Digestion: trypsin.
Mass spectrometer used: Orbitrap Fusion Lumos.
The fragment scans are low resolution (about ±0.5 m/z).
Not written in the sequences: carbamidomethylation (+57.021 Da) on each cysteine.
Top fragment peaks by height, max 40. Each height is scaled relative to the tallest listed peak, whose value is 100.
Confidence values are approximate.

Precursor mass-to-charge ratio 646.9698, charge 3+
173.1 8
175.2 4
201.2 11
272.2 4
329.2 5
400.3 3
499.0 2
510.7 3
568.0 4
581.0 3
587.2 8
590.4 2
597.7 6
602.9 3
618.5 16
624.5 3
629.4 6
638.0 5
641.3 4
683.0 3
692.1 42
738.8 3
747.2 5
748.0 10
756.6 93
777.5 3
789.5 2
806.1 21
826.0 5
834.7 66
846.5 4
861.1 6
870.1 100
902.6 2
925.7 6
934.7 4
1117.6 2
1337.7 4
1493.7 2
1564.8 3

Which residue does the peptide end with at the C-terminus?
Arginine, written R.

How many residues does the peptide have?
It contains 17 residues.

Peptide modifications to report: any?
No.

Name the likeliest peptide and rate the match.
AEAGVEFTNTCLERADR
Confidence: 0.99
Close rivals: none close

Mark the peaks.
y1 = 175.2, y9^2 = 568.0, y10^2 = 618.5, y11^2 = 692.1, y12^2 = 756.6, y13^2 = 806.1, y14^2 = 834.7, y15^2 = 870.1, y16^2 = 934.7, b2 = 201.2, b4 = 329.2, y5-NH3 = 629.4, y9-NH3 = 1117.6, y11-H2O^2 = 683.0, y12-H2O = 1493.7, y15-H2O^2 = 861.1, y16-H2O^2 = 925.7, a2 = 173.1, a5 = 400.3, prec-H2O^3 = 641.3

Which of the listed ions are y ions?
y1, y9, y10, y11, y12, y13, y14, y15 and y16.

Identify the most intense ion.
m/z 870.1 is identified as y15^2, representing the last 15 residues (AGVEFTNTCLERADR), charge 2+.